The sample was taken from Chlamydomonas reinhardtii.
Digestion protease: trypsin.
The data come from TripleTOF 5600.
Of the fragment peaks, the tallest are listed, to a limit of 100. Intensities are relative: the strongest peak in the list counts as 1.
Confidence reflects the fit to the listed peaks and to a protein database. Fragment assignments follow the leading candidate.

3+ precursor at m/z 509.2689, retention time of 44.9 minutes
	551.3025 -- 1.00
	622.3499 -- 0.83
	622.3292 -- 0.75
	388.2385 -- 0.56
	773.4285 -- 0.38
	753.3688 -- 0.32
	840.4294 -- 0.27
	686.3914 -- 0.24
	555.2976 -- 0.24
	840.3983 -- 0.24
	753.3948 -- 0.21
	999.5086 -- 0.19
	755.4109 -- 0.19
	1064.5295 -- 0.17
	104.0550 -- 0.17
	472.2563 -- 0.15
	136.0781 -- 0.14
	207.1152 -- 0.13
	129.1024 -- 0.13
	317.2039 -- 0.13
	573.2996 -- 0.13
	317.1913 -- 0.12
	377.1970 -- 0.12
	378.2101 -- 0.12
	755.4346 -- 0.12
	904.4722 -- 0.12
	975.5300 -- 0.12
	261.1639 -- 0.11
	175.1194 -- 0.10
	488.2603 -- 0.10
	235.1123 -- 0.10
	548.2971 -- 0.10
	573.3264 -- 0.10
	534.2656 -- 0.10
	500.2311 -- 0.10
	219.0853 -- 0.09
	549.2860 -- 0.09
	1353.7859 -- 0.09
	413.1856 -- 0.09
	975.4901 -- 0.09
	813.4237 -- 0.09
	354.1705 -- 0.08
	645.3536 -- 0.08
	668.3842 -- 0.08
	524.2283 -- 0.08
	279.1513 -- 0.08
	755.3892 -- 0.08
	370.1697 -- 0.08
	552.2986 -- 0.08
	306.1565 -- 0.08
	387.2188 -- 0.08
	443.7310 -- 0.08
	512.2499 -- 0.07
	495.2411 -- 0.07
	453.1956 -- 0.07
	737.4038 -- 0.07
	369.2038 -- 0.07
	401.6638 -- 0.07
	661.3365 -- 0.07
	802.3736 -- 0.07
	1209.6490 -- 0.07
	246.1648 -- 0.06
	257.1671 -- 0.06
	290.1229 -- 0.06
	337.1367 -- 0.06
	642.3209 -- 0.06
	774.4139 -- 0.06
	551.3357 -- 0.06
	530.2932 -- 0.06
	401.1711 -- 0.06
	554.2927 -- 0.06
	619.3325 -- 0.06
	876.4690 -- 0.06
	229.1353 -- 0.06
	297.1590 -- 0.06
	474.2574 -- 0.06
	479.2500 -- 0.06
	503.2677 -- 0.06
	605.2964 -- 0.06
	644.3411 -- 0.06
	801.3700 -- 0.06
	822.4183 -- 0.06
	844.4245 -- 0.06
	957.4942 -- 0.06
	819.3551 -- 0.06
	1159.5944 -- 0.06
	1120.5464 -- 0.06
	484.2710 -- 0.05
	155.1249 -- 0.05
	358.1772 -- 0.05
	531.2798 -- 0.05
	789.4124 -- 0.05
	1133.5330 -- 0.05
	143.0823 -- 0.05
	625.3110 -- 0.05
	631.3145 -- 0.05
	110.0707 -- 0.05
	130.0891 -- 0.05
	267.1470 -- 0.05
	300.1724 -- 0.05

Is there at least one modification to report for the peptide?
None to report.

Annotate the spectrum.
imm(M) 104.0550, imm(Y) 136.0781, AA internal 143.0823, y1 175.1194, b4-NH3 297.1590, y3-NH3 300.1724, y3 317.1913, b9-H2O^2 378.2101, b9^2 387.2188, b10-H2O^2 443.7310, b6 472.2563, b11-H2O^2 479.2500, precursor-H2O^3 503.2677, y5-NH3 534.2656, y5 551.3025, y11-H2O^2 554.2927, b7-H2O 555.2976, b7 573.2996, b13^2 605.2964, y6 622.3292, b8-H2O 668.3842, b8 686.3914, y7 753.3688, b9-H2O 755.4109, b9 773.4285, y8 840.3983, b10 904.4722, b11-H2O 957.4942, b11 975.4901, b12-H2O 1120.5464

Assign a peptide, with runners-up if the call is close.
AGKGSATLSMAYAAAR
Confidence: 99%

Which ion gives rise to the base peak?
The identity of the m/z 551.3025 peak is y5: the last 5 residues (YAAAR), charge 1+.

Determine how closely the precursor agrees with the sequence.
The calculated value is m/z 509.2646, and the resulting error is +8.5 ppm.

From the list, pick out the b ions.
b6, b7, b8, b9, b10, b11 and b13.